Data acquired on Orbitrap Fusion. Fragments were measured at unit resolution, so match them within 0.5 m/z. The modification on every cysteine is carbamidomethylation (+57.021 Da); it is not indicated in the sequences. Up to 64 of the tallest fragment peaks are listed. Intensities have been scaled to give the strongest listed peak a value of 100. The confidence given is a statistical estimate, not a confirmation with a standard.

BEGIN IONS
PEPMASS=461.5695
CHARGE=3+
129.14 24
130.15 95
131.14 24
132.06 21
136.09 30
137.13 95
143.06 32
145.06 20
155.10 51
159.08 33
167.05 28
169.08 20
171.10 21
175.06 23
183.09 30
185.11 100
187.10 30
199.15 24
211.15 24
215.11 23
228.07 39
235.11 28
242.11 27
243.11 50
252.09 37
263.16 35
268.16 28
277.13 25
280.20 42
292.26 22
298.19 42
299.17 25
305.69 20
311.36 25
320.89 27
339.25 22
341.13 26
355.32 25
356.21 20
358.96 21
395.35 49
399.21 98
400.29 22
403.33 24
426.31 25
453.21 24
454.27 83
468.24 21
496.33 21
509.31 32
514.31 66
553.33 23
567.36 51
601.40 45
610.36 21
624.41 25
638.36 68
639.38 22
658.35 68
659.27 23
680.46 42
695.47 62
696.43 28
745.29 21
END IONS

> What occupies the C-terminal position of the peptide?
Residue: arginine (R).

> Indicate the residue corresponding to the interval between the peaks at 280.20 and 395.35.
Observed difference: 115.15. Matching residue: aspartate (D). Residue mass: 115.03.

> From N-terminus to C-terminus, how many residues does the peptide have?
12 residues long.

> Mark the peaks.
185.11 (y1+); 298.19 (y2+); 399.21 (y3+); 514.31 (y4+); 601.40 (y5+); 658.35 (y6+); 745.29 (y7+); 280.20 (b2+); 395.35 (b3+); 638.36 (b5+); 496.33 (y4-H2O+); 553.33 (a4+); 610.36 (a5+); 159.08 (imm W); 400.29 (y3+ iso1); 639.38 (b5+ iso1); 659.27 (y6+ iso1)

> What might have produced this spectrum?
IR[Label:13C(6)15N(4)]DWGSGSDTLR[Label:13C(6)15N(4)]
Confidence: 99%

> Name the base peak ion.
mz=185.11; ion=y1+; description=the last residue (R), charge 1+

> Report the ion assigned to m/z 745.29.
m/z 745.29 corresponds to y7+, i.e. the last 7 residues (SGSDTLR), charge 1+.

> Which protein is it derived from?
Sarcoplasmic/endoplasmic reticulum calcium ATPase 3 (ATP2A3, Q93084), residues 549 to 560.